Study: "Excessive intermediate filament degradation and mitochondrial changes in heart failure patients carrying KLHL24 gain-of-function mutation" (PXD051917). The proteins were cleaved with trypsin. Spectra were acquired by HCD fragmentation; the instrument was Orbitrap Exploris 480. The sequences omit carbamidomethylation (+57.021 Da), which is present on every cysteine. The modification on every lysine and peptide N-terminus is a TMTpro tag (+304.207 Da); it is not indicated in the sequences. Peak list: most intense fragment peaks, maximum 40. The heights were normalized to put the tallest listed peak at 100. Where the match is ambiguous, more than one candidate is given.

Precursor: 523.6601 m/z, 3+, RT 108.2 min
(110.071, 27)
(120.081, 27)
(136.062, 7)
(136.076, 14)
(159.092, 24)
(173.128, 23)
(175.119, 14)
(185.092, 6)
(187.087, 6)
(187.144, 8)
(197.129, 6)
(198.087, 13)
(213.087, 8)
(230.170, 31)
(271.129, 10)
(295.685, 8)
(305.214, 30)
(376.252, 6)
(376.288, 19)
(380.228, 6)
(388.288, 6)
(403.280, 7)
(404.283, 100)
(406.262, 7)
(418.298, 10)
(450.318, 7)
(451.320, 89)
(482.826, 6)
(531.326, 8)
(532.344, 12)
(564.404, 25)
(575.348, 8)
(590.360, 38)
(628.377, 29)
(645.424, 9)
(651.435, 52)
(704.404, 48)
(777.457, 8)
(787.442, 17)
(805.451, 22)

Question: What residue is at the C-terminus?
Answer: That is lysine (K).

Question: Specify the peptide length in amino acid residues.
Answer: Residues: 8.

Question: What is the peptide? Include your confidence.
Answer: VWNTLSIK 99%

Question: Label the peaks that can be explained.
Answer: 451.320: y1; 564.404: y2; 651.435: y3; 404.283: b1; 590.360: b2; 704.404: b3; 805.451: b4; 787.442: b4-H2O; 376.288: a1; 777.457: a4; 159.092: imm W; 305.214: intact tag

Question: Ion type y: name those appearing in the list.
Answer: y1, y2 and y3.

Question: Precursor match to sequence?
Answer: The computed m/z is 523.6600; the error is therefore +0.1 ppm.